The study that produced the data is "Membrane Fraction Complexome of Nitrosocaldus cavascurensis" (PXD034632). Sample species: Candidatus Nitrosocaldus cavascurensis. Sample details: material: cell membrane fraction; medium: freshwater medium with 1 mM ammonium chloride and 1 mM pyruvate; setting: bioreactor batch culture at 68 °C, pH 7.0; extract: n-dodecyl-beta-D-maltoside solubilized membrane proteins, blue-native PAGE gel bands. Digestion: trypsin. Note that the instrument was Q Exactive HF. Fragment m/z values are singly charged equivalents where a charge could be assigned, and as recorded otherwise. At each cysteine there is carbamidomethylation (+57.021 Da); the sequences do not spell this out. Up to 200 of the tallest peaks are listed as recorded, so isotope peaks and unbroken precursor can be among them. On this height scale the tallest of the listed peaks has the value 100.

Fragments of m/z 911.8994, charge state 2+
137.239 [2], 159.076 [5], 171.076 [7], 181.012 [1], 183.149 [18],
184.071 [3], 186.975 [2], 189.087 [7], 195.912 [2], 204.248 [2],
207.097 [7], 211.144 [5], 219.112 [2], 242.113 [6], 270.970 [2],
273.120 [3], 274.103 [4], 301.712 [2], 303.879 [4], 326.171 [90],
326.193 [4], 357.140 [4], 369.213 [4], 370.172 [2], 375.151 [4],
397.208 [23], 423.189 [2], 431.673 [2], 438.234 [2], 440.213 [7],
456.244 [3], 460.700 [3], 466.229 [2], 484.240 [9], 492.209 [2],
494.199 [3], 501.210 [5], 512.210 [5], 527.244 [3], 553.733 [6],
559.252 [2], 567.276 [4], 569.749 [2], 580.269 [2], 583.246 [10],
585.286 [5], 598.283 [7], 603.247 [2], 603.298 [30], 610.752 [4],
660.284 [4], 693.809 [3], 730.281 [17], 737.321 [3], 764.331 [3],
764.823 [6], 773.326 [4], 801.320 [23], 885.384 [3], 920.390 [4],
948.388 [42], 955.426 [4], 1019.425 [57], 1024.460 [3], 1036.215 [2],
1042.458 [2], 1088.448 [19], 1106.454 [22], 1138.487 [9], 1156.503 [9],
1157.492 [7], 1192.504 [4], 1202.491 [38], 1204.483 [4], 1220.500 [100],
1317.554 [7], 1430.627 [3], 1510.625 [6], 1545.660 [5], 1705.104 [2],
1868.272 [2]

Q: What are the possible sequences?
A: DTASHAM(ox)AFASNPLDAST [99%]

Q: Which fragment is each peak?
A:
207.097,y2
603.298,y6
375.151,b4
512.210,b5
583.246,b6
730.281,b7
801.320,b8
948.388,b9
1019.425,b10
1106.454,b11
553.733,b11^2
1220.500,b12
610.752,b12^2
1317.554,b13
1430.627,b14
1545.660,b15
585.286,y6-18
357.140,b4-18
494.199,b5-18
737.321,b8-64
955.426,b10-64
501.210,b10-18^2
1042.458,b11-64
1088.448,b11-18
1156.503,b12-64
1202.491,b12-18
764.331,b15-18^2
764.823,b15-17^2
189.087,a2
773.326,a8
920.390,a9
1192.504,a12
159.076,int(AS)
183.149,int(PL-28)
211.144,int(PL)
219.112,int(AF)
273.120,int(ASN)
274.103,int(DAS)
326.171,int(PLD)
370.172,int(ASNP)
397.208,int(PLDA)
440.213,int(NPLD)
484.240,int(PLDAS)